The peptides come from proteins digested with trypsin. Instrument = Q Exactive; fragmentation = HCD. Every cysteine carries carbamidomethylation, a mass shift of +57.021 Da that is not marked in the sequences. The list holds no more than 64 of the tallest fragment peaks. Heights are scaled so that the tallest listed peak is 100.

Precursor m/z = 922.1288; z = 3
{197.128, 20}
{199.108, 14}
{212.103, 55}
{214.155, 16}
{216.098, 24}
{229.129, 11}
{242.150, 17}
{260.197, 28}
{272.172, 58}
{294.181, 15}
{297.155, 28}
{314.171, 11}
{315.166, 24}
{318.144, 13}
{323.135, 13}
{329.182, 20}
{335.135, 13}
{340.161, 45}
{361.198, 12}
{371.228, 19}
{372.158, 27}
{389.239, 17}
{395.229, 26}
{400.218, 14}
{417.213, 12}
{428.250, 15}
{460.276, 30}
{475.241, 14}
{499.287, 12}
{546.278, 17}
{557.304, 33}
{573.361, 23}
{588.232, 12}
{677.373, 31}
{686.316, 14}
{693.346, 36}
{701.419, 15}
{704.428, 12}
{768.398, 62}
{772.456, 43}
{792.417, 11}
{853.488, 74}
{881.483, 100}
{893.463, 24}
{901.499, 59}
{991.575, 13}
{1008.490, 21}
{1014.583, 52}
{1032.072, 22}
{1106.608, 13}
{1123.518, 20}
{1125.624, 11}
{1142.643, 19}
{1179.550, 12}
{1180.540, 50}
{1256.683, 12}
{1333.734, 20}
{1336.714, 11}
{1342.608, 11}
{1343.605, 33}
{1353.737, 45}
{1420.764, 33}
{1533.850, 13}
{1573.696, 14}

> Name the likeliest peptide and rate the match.
VSQLASNETFYGNPNQLEAQLAELK [99%]

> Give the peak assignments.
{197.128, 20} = none
{199.108, 14} = none
{212.103, 55} = none
{214.155, 16} = none
{216.098, 24} = none
{229.129, 11} = none
{242.150, 17} = none
{260.197, 28} = y2
{272.172, 58} = none
{294.181, 15} = none
{297.155, 28} = b3-H2O
{314.171, 11} = LEA internal
{315.166, 24} = b3
{318.144, 13} = none
{323.135, 13} = none
{329.182, 20} = SQL internal
{335.135, 13} = YGN internal
{340.161, 45} = PNQ internal
{361.198, 12} = none
{371.228, 19} = y3-H2O
{372.158, 27} = none
{389.239, 17} = y3
{395.229, 26} = none
{400.218, 14} = SQLA internal
{417.213, 12} = none
{428.250, 15} = b4
{460.276, 30} = y4
{475.241, 14} = none
{499.287, 12} = b5
{546.278, 17} = none
{557.304, 33} = none
{573.361, 23} = y5
{588.232, 12} = none
{677.373, 31} = y12++
{686.316, 14} = none
{693.346, 36} = none
{701.419, 15} = y6
{704.428, 12} = none
{768.398, 62} = none
{772.456, 43} = y7
{792.417, 11} = none
{853.488, 74} = none
{881.483, 100} = none
{893.463, 24} = none
{901.499, 59} = y8
{991.575, 13} = none
{1008.490, 21} = none
{1014.583, 52} = y9
{1032.072, 22} = none
{1106.608, 13} = none
{1123.518, 20} = none
{1125.624, 11} = y10-NH3
{1142.643, 19} = y10
{1179.550, 12} = none
{1180.540, 50} = none
{1256.683, 12} = y11
{1333.734, 20} = none
{1336.714, 11} = y12-NH3
{1342.608, 11} = none
{1343.605, 33} = none
{1353.737, 45} = y12
{1420.764, 33} = none
{1533.850, 13} = none
{1573.696, 14} = none